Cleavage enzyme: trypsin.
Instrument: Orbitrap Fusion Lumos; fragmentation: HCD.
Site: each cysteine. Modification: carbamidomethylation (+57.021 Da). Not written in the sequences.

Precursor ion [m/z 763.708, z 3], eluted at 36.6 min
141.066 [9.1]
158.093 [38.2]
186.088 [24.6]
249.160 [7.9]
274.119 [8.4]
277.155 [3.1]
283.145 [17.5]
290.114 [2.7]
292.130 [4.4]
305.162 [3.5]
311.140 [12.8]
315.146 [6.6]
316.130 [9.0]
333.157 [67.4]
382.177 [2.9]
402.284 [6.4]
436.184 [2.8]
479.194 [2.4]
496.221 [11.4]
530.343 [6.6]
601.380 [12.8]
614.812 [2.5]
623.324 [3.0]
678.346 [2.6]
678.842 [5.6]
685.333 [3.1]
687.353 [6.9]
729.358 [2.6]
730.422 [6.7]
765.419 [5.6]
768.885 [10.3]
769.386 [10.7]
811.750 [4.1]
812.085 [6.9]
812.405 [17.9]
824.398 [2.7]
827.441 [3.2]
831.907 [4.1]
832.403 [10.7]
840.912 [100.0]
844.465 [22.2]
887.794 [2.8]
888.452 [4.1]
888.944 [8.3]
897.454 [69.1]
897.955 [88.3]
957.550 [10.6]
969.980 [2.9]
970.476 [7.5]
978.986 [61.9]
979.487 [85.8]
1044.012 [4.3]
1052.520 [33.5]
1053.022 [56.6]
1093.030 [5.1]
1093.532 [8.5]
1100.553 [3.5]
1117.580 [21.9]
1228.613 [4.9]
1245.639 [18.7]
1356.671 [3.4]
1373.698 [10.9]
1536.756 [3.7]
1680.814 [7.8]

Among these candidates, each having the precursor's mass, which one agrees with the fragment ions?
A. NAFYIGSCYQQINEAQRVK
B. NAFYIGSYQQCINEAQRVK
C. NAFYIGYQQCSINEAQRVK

(B)

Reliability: confident
Labelled peaks: a2 = 158.09; b2 = 186.09; int YI-CO = 249.16; int YI = 277.16; int FY-CO = 283.15; int YQ = 292.13; a3 = 305.16; int FY = 311.14; b3-H2O = 315.15; b3-NH3 = 316.13; b3 = 333.16; int AFY = 382.18; y3 = 402.28; int GSYQ = 436.18; b4-NH3 = 479.19; b4 = 496.22; y4 = 530.34; y5 = 601.38; y10-NH3 2+ = 614.81; y10 2+ = 623.32; y11-H2O 2+ = 678.35; y11-NH3 2+ = 678.84; y11 2+ = 687.35; y6 = 730.42; y12 2+ = 768.89; y12 2+ isotope = 769.39; y13 2+ = 812.41; y7-NH3 = 827.44; y14-H2O 2+ = 831.91; y14-NH3 2+ = 832.40; y14 2+ = 840.91; y7 = 844.47; y15-H2O 2+ = 888.45; y15-NH3 2+ = 888.94; y15 2+ = 897.45; y15 2+ isotope = 897.96; y8 = 957.55; y16-H2O 2+ = 969.98; y16-NH3 2+ = 970.48; y16 2+ = 978.99; y16 2+ isotope = 979.49; y17-NH3 2+ = 1044.01; y17 2+ = 1052.52; y17 2+ isotope = 1053.02; y9-NH3 = 1100.55; y9 = 1117.58; y10-NH3 = 1228.61; y10 = 1245.64; y11-NH3 = 1356.67; y11 = 1373.70; y12 = 1536.76; y14 = 1680.81